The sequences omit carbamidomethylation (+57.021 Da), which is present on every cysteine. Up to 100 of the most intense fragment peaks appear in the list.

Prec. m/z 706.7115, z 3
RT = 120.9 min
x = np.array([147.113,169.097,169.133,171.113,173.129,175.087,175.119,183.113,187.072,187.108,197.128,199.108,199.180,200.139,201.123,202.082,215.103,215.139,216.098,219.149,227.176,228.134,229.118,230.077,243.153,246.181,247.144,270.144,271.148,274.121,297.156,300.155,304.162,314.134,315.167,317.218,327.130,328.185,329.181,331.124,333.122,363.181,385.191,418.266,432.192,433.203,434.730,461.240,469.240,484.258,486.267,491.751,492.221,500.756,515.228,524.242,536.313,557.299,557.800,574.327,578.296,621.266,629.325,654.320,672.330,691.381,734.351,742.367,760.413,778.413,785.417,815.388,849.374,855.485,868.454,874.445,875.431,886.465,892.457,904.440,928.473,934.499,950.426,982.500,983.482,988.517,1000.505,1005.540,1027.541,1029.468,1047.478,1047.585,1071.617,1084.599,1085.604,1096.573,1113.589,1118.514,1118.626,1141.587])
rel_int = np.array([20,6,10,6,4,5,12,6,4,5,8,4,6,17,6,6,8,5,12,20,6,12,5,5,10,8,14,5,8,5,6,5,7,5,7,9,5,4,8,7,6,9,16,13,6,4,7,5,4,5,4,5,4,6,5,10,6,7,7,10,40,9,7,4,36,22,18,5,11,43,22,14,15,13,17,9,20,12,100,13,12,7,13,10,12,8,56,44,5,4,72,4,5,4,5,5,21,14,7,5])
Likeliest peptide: KAQGTGELTNLLNSICTAVK [0.99]
PTMs: only the fixed ones | Theoretical neutral mass: 2117.1151 Da | Intensity explained: 61% | Backbone bonds with an ion: 15 of 19 | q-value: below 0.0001 | From protein: Fructose-1,6-bisphosphatase 1 (fbp1b, A0A8C4GRA8) | Position in protein: 24-43 | Protein's organism: Dicentrarchus labrax | Observed mass: 2117.113 Da
Annotated peaks: 147.113 = y1, 171.113 = internal AV, 183.113 = b2-NH3, 187.072 = internal GE, 197.128 = internal LT-H2O, 199.180 = internal LL-CO, 200.139 = b2, 201.123 = y4-NH3 2+, 202.082 = internal NS, 215.139 = internal LT, 216.098 = internal TN, 227.176 = internal LL, 228.134 = internal NL, 246.181 = y2, 274.121 = internal IC, 297.156 = internal LNS-H2O, 300.155 = internal GEL, 315.167 = internal LNS, 317.218 = y3, 329.181 = internal LTN, 333.122 = internal CTA, 418.266 = y4, 432.192 = internal CTAV, 434.730 = b9-H2O 2+, 469.240 = b5-NH3, 486.267 = b5, 491.751 = b10-H2O 2+, 500.756 = b10 2+, 557.299 = b11 2+, 557.800 = b11 2+ isotope, 578.296 = y5, 654.320 = b7-H2O, 672.330 = b7, 691.381 = y6, 778.413 = y7, 785.417 = b8, 868.454 = b9-H2O, 874.445 = y8-H2O, 875.431 = y8-NH3, 886.465 = b9, 892.457 = y8, 928.473 = b18-NH3 2+, 982.500 = b10-H2O, 983.482 = b10-NH3, 988.517 = y9-NH3, 1000.505 = b10, 1005.540 = y9, 1096.573 = b11-NH3, 1113.589 = b11, 1118.626 = y10

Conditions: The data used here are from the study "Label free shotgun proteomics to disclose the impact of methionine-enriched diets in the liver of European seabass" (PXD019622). Sampled organism(s): Dicentrarchus labrax. Recorded for this sample: material: liver; time: 85 days of feeding. The protease used was trypsin. Recorded on Q Exactive.